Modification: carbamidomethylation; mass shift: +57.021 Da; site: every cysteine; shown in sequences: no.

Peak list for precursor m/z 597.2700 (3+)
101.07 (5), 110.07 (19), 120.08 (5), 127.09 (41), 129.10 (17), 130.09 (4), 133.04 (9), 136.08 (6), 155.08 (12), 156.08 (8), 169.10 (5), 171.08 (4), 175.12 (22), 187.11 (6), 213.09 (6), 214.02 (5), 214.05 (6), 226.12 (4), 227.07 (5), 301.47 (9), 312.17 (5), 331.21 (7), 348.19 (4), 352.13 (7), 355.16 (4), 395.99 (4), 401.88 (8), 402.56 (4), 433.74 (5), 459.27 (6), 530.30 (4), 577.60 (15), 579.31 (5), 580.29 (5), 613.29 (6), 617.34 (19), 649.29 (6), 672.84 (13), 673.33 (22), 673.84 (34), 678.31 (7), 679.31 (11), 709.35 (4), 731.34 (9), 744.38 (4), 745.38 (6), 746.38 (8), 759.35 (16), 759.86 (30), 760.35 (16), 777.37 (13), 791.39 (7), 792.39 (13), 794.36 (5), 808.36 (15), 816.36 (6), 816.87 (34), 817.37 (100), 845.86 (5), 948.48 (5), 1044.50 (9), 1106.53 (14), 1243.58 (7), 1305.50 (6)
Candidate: VDCTAHSELCSAQGVR, 99%
Elemental formula: C70H116N24O27S2
Bond coverage: 9 of 15
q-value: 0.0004
Neutral mass: 1788.788 Da
Marked peaks: 101.07 = Imm-Q, 110.07 = Imm-H, 133.04 = Imm-C(cam), 175.12 = y1, 187.11 = a2, 331.21 = y3, 459.27 = y4, 530.30 = y5, 613.29 = y11-H2O^2, 617.34 = y6, 759.35 = y7-H2O, 777.37 = y7, 845.86 = y15^2, 1106.53 = y10, 1243.58 = y11

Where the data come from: The sample analysed here came from Sus scrofa domesticus. Enzyme: trypsin. Run on Q Exactive HF, fragmented with HCD.